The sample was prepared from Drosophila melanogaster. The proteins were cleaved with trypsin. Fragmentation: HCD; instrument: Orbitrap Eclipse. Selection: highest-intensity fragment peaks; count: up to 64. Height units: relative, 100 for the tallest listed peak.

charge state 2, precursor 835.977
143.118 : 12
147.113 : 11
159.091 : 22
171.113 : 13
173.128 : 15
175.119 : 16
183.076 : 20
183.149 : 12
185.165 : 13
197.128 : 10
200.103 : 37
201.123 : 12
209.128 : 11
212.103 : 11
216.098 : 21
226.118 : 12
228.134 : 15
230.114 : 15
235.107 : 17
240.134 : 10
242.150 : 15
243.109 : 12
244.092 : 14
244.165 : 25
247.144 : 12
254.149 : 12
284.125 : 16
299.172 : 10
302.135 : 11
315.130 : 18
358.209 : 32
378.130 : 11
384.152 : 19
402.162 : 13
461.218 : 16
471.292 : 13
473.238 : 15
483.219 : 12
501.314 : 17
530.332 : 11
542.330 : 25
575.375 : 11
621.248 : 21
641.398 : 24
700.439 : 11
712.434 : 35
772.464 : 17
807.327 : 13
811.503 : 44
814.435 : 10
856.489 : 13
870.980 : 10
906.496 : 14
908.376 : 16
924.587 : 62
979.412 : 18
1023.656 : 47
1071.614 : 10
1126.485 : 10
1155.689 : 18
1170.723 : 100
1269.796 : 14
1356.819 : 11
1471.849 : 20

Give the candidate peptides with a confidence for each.
AQDSVFVIVAVAINPK
Est. probability: 0.99
Other possibilities: n/a

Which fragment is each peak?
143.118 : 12 VA-CO internal
147.113 : 11 y1
159.091 : 22 ?
171.113 : 13 VA internal
173.128 : 15 ?
175.119 : 16 ?
183.076 : 20 b2-NH3
183.149 : 12 ?
185.165 : 13 ?
197.128 : 10 ?
200.103 : 37 b2
201.123 : 12 ?
209.128 : 11 ?
212.103 : 11 NP internal
216.098 : 21 QD-CO internal
226.118 : 12 ?
228.134 : 15 IN internal
230.114 : 15 ?
235.107 : 17 ?
240.134 : 10 ?
242.150 : 15 AVA internal
243.109 : 12 ?
244.092 : 14 QD internal
244.165 : 25 y2
247.144 : 12 VF internal
254.149 : 12 ?
284.125 : 16 DSV-H2O internal
299.172 : 10 AIN internal
302.135 : 11 DSV internal
315.130 : 18 b3
358.209 : 32 y3
378.130 : 11 ?
384.152 : 19 b4-H2O
402.162 : 13 b4
461.218 : 16 ?
471.292 : 13 y4
473.238 : 15 ?
483.219 : 12 b5-H2O
501.314 : 17 ?
530.332 : 11 ?
542.330 : 25 y5
575.375 : 11 ?
621.248 : 21 ?
641.398 : 24 y6
700.439 : 11 ?
712.434 : 35 y7
772.464 : 17 ?
807.327 : 13 ?
811.503 : 44 y8
814.435 : 10 ?
856.489 : 13 ?
870.980 : 10 ?
906.496 : 14 ?
908.376 : 16 ?
924.587 : 62 y9
979.412 : 18 ?
1023.656 : 47 y10
1071.614 : 10 ?
1126.485 : 10 ?
1155.689 : 18 ?
1170.723 : 100 y11
1269.796 : 14 y12
1356.819 : 11 y13
1471.849 : 20 y14

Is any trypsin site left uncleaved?
None were missed.

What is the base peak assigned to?
m/z 1170.723: y11, the last 11 residues (FVIVAVAINPK), charge 1+.

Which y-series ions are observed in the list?
y1, y2, y3, y4, y5, y6, y7, y8, y9, y10, y11, y12, y13 and y14.